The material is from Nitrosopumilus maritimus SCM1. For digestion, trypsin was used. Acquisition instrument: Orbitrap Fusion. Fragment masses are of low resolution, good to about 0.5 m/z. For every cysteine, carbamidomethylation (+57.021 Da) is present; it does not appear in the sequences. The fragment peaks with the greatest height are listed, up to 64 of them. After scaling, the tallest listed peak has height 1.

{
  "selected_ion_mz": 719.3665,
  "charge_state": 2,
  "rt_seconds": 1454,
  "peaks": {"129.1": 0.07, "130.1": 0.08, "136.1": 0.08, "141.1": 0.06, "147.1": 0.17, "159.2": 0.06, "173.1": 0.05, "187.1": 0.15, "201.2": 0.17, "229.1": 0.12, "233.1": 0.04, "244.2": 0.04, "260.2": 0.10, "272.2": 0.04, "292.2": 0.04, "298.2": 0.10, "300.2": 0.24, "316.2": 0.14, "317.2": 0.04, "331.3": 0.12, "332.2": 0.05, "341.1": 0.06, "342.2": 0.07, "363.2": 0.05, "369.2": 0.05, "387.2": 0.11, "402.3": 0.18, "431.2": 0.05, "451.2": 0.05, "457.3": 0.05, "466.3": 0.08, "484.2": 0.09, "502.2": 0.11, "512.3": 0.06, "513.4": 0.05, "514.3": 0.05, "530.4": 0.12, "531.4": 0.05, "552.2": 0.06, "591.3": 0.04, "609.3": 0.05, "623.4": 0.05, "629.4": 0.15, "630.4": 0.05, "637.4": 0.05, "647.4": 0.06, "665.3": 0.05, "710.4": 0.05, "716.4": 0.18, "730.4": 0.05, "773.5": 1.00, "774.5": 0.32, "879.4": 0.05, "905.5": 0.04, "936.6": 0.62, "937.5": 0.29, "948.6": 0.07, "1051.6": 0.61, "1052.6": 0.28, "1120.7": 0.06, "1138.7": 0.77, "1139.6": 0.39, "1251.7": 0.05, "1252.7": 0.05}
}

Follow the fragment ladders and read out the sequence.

A neutral mass of 1436.718 Da follows from the precursor at m/z 719.3665 with charge 2+.

With water plus a proton (19.018) as the starting point, the y ladder from the C-terminus reads:
y1 147.1: +128.1 = K/Q
y2 260.2: +113.1 = L/I
y3 331.3: +71.1 = A
y4 402.3: +71.0 = A
y5 530.4: +128.1 = K/Q
y6 629.4: +99.0 = V
y7 716.4: +87.0 = S
y8 773.5: +57.1 = G
y9 936.6: +163.1 = Y
y10 1051.6: +115.0 = D
y11 1138.7: +87.1 = S
y12 1251.7: +113.0 = L/I
Step from the last y ion to MH+: 186.0 = a mass that would fit W, or A + D, or E + G, or S + V

b series, read from the N-terminus, beginning at a proton (1.007):
b(n) 187.1: +186.1 = a mass that would fit W, or A + D, or E + G, or S + V
b(n) 300.2: +113.1 = L/I
b(n) 387.2: +87.0 = S
b(n) 502.2: +115.0 = D
b(n) 665.3: +163.1 = Y

So far the sequence reads [186.1]LSDYGSV(K/Q)AAL(K/Q), with masses in place of the unread parts. Mass does not tell L from I, so L stands for either.

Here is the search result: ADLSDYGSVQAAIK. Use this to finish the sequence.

AD weighs 186.064, for the gap of 186.1.
The peptide's calculated mass is 1436.715 Da.

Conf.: 99%
Peak assignments: y1-H2O+ (129.1); y1-NH3+ (130.1); imm Y (136.1); y1+ (147.1); a2+ (159.2); b2+ (187.1); y2+ (260.2); a3+ (272.2); b3+ (300.2); y3+ (331.3); b4-H2O+ (369.2); b4+ (387.2); y4+ (402.3); b5-H2O+ (484.2); b5+ (502.2); y5-H2O+ (512.3); y5+ (530.4); y5+ 13C (531.4); y6+ (629.4); y6+ 13C (630.4); a6+ (637.4); b6-H2O+ (647.4); b6+ (665.3); precursor-H2O++ (710.4); y7+ (716.4); y8+ (773.5); y8+ 13C (774.5); y9+ (936.6); y9+ 13C (937.5); y10+ (1051.6); y10+ 13C (1052.6); y11-H2O+ (1120.7); y11+ (1138.7); y11+ 13C (1139.6); y12+ (1251.7)